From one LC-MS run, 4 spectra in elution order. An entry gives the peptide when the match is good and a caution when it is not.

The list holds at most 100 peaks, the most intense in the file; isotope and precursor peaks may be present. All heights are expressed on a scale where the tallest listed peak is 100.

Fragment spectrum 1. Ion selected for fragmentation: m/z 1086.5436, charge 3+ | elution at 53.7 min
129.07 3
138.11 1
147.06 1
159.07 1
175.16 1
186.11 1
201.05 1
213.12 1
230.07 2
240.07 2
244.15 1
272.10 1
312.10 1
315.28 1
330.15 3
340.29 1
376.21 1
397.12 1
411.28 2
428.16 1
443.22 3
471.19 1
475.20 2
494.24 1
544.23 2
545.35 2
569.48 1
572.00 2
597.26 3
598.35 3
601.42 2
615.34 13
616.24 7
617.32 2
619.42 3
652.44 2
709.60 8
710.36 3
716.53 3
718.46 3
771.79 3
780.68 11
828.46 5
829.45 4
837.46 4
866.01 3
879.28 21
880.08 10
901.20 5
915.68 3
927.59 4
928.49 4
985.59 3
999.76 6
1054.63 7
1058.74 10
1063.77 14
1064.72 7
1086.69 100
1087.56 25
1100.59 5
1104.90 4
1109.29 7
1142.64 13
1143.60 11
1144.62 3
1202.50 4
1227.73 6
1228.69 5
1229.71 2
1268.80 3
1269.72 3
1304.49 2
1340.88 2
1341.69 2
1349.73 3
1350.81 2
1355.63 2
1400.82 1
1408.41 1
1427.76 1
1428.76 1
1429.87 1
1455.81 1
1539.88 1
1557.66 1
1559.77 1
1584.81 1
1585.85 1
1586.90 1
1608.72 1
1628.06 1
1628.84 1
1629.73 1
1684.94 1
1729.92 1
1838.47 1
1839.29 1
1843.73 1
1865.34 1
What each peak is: y1 = 147.06 | y5 = 619.42 | y10 = 1142.64 | y12 = 1355.63 | y15 = 1584.81 | b4 = 475.20 | b6 = 718.46 | b11^2+ = 545.35 | b12 = 1202.50 | b13^2+ = 652.44 | b14^2+ = 716.53 | b15^2+ = 780.68 | b16^2+ = 837.46 | b17^2+ = 866.01 | b18^2+ = 901.20 | b21^2+ = 1058.74 | y1-H2O = 129.07 | y2-H2O = 230.07 | b15-H2O^2+ = 771.79 | b16-H2O^2+ = 828.46 | y10 isotope = 1143.60 | y15 isotope = 1585.85
Candidates, best first: {"HTHVQDGEAGGITQQ(+0.98)IGATNVPLEAINEQTK": "50%", "HTHVQDGEAGGITQ(+0.98)QIGATNVPLEAINEQTK": "30%", "HTHVQDGEAGGITQQIGATNVPLEAINEQTK picked at isotope +1": "5%"}

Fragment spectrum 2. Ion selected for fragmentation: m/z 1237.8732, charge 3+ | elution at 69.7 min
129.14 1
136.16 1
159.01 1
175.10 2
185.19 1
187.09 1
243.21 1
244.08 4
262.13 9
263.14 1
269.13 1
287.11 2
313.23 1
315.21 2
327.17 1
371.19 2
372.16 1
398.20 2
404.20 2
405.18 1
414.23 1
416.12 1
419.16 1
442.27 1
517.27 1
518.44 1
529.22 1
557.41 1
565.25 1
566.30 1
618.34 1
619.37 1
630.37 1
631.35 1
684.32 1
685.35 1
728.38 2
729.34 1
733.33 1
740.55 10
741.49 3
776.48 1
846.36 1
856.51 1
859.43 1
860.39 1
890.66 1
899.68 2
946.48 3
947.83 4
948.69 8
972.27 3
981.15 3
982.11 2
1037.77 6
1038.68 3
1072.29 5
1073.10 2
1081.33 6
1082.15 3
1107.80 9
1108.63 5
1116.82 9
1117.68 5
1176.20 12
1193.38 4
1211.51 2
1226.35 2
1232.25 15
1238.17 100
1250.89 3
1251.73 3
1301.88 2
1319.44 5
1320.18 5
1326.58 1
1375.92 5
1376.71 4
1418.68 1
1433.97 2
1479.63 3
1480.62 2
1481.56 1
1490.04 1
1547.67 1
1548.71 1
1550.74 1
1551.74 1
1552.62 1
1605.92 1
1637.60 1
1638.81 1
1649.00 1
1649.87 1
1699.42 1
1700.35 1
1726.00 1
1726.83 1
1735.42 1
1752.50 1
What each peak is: -
Candidates, best first: unassigned

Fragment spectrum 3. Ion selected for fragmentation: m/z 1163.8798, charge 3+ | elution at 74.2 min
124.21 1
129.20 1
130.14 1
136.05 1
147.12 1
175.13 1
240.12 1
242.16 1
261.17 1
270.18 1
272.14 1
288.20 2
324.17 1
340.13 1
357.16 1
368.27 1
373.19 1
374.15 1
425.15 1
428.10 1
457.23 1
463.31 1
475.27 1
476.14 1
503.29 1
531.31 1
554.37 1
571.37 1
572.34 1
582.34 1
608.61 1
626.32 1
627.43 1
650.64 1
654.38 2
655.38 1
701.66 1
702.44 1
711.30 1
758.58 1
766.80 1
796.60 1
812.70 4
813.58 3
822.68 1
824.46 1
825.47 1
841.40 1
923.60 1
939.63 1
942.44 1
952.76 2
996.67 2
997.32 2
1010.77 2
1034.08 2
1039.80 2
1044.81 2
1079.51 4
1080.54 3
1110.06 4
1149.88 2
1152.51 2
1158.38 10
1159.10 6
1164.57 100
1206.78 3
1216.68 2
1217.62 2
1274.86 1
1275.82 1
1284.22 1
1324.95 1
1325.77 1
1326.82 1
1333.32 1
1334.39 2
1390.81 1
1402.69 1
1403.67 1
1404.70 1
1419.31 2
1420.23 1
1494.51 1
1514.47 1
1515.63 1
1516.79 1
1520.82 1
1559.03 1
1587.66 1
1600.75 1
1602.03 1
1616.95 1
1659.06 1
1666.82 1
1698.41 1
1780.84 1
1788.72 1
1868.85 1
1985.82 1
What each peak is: y1 = 175.13 | y2 = 288.20 | y4 = 531.31 | y6 = 841.40 | y7 = 942.44 | y8 = 1079.51 | y9 = 1216.68 | y10 = 1402.69 | y11 = 1515.63 | y11^2+ = 758.58 | y14^2+ = 952.76 | y19^2+ = 1284.22 | y23^2+ = 1494.51 | y24^3+ = 1039.80 | b2 = 261.17 | b3 = 374.15 | b4 = 503.29 | b8 = 923.60 | b17^2+ = 1044.81 | b20^2+ = 1274.86 | b21^2+ = 1324.95 | y2-H2O = 270.18 | y6-NH3 = 824.46 | a4 = 475.27 | y6-NH3 isotope = 825.47 | y8 isotope = 1080.54 | y9 isotope = 1217.62 | y10 isotope = 1403.67 | y11 isotope = 1516.79
Candidates, best first: {"YPIEHGIITNW(+31.99)DDMEKIWHHTFYNELR": "50%"}

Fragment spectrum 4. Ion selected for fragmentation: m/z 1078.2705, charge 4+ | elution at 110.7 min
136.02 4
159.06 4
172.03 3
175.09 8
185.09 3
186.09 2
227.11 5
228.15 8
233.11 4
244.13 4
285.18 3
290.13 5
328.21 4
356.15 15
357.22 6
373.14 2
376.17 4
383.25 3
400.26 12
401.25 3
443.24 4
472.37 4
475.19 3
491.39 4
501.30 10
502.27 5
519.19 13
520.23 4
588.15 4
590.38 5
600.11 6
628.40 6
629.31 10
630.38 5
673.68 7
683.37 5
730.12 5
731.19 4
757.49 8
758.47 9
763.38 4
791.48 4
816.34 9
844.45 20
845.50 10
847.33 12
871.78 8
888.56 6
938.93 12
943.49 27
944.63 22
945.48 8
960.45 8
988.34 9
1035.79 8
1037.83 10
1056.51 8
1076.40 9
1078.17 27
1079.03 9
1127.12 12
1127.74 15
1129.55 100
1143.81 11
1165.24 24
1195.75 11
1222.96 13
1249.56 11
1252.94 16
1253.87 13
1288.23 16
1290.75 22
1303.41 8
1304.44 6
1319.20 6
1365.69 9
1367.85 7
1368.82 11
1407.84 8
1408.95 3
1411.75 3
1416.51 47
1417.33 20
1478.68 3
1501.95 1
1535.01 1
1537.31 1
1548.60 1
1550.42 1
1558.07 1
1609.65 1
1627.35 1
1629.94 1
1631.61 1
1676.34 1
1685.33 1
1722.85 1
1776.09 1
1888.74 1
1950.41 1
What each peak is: y1 = 175.09 | y3 = 400.26 | y4 = 501.30 | y5 = 629.31 | y6 = 757.49 | y7 = 844.45 | y8 = 943.49 | y8^2+ = 472.37 | y9 = 1056.51 | y10 = 1127.74 | y18^2+ = 1037.83 | y20^2+ = 1195.75 | y21^2+ = 1252.94 | y24^2+ = 1416.51 | b2 = 228.15 | b3 = 356.15 | b4 = 519.19 | b6 = 763.38 | b11 = 1365.69 | b12 = 1478.68 | b20^2+ = 1249.56 | y2-H2O = 285.18 | y3-NH3 = 383.25 | y24-H2O^2+ = 1407.84 | b7-NH3 = 847.33 | a3 = 328.21 | immonium Y = 136.02 | immonium W = 159.06 | y3 isotope = 401.25 | b4 isotope = 520.23 | y5 isotope = 630.38 | y7 isotope = 845.50
Candidates, best first: {"VQQYPFTEDQEIPETDWEVYLRETAN(+0.98)AIVSQQTPQR": "80%", "VQQYPFTEDQEIPETDWEVYLRETANAIVSQQTPQR picked at isotope +1": "5%"}
Deamidation and a 13C precursor both add about 1 Da.

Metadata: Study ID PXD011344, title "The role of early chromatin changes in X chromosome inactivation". Species of origin: Mus musculus. Sample details: strain: TX1072 female embryonic stem cell line or derived clone; material: embryonic stem cell nuclear extract; extract: anti-FLAG immunoprecipitation, on-bead digest. The protease here was trypsin. Setup: Orbitrap Fusion, HCD. MS2 resolution: low (0.5 m/z tolerance).